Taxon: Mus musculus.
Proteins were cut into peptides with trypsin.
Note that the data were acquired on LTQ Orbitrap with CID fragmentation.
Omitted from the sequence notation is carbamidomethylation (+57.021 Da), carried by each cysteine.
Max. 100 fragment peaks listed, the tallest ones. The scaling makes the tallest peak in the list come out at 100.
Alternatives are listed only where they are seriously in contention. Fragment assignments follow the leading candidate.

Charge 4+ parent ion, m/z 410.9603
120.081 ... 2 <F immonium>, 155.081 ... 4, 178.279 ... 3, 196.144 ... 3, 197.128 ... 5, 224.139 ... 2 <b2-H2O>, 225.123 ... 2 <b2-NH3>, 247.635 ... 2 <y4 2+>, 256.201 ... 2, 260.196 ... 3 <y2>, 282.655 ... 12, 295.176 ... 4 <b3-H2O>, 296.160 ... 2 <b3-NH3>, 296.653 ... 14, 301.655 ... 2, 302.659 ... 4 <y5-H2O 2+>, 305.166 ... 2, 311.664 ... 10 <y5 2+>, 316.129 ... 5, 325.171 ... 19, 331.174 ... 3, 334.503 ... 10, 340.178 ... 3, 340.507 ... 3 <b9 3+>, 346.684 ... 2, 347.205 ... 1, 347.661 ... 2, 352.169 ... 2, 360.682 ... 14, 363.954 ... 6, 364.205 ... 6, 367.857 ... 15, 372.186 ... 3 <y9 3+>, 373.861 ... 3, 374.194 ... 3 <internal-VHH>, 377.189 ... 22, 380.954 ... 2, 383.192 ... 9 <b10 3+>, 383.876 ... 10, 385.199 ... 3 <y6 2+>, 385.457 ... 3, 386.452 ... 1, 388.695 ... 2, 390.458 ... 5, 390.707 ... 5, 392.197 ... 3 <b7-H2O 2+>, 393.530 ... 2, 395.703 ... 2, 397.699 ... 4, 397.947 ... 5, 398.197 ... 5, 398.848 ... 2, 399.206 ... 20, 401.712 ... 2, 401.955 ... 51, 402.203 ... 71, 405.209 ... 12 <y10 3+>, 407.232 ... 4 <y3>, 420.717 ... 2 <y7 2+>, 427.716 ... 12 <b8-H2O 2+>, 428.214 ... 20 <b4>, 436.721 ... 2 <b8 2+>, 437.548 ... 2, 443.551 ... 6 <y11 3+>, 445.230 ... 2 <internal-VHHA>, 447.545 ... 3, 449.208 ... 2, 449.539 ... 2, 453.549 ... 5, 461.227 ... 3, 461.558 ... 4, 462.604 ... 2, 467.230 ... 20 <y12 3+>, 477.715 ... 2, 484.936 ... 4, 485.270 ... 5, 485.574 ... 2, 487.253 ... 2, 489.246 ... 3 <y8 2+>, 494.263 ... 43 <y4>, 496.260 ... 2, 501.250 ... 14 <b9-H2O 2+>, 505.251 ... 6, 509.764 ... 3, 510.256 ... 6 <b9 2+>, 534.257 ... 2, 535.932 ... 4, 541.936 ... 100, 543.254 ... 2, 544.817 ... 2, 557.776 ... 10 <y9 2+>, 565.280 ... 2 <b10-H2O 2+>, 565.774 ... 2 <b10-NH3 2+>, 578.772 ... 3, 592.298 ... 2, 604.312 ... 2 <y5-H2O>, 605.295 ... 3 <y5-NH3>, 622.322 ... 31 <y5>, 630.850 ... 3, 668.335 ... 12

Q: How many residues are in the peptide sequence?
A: Number of residues: 14.

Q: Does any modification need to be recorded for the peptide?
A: Yes, this peptide has oxidation on M12.

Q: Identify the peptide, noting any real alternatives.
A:
1. QIADVHHAFQSM(ox)IK [almost certain, 99%]

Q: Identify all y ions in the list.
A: y2, y3, y4, y5, y6, y7, y8, y9, y10, y11 and y12.

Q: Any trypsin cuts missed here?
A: No.

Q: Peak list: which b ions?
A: b4, b8, b9 and b10.